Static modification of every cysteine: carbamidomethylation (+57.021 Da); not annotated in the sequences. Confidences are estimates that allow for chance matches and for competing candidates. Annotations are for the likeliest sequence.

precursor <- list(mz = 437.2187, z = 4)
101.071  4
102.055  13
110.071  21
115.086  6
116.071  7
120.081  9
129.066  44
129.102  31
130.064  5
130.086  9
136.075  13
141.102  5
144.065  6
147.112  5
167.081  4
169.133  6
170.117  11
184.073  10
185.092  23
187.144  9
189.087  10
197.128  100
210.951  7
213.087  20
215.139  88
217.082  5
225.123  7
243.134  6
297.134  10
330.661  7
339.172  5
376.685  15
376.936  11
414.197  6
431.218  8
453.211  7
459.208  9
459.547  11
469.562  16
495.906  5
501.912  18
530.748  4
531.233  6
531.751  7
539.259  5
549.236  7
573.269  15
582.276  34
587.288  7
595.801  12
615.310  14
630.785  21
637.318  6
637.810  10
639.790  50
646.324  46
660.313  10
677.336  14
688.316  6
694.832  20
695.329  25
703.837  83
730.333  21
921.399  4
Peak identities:
- y1 +K, 147.112
- y5, 677.336
- y5^2, 339.172
- y8^2 +RED, 539.259
- y9^2 +L, 595.801
- y10^2 +T, 646.324
- y10^3, 431.218
- y11^2 +D, 703.837
- y11^3, 469.562
- y12^3 +P, 501.912
- y12^4, 376.685
- b2 +EI, 243.134
- y1-H2O, 129.102
- y1-NH3, 130.086
- y5-NH3, 660.313
- y5-NH3^2, 330.661
- y8-NH3^2, 530.748
- y9-NH3^2, 587.288
- y10-H2O^2, 637.318
- y10-NH3^2, 637.810
- y11-H2O^2, 694.832
- y11-NH3^2, 695.329
- b2-H2O, 225.123
- a1, 102.055
- a2, 215.139
- int(PD-CO), 185.092
- int(DT-CO), 189.087
- int(PD), 213.087
- int(DT), 217.082
- int(DQMR), 531.233
- immonium Q, 101.071
- y12^4 iso1, 376.936
Interpretation: EIPDTLREDQMRDK (0.99)
Mods: none | Chemical formula: C71H120N22O27S | Theoretical neutral mass: 1744.8414 Da | Error: +2.5 ppm | Order not fixed by the main ion series: E1-I2, R7-D9, Q10-D13

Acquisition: Sample from Homo sapiens. Ions fragmented via HCD.